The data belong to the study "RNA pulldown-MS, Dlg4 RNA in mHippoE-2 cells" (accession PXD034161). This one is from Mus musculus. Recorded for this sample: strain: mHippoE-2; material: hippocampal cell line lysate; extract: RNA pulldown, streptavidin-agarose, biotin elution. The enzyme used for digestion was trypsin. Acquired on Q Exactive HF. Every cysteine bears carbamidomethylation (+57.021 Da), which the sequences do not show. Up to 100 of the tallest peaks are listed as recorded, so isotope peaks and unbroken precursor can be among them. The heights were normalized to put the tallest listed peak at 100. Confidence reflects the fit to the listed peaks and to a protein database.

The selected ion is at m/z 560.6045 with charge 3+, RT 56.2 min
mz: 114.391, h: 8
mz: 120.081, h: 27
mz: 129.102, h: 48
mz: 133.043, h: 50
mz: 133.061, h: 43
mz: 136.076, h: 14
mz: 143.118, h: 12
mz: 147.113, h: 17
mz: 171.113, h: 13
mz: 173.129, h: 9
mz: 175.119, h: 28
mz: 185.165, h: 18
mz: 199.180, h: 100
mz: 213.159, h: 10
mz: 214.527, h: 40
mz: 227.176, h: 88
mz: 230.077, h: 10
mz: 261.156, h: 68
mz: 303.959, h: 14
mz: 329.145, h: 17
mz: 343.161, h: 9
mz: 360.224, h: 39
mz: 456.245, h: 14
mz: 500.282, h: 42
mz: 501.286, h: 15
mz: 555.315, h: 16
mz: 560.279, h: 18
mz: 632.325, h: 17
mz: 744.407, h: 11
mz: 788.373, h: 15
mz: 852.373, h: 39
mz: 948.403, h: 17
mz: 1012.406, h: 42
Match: ILVDNLCDM(+15.99)ETVNK [0.99]
Elemental formula: C69H118N18O26S2
Calculated monoisotopic mass: 1678.7906 Da
Cleavages seen: 7 of 13
Protein match: Protein phosphatase 1 regulatory subunit 12A (Ppp1r12a, Q9DBR7)
Residues: 250-263
Precursor neutral mass: 1678.792 Da
Residues the ladder does not order: V3-N5, D8-T11
Peak labels:
y1 147.113
y2 261.156
y3 360.224
y7 852.373
y8 1012.406
b2 227.176
b5 555.315
y1-H2O 129.102
y7-CH4SO 788.373
y8-CH4SO 948.403
a2 199.180
LV-CO internal 185.165
LV internal 213.159
DN internal 230.077
VDN internal 329.145
DNL internal 343.161
imm. C(cam) 133.043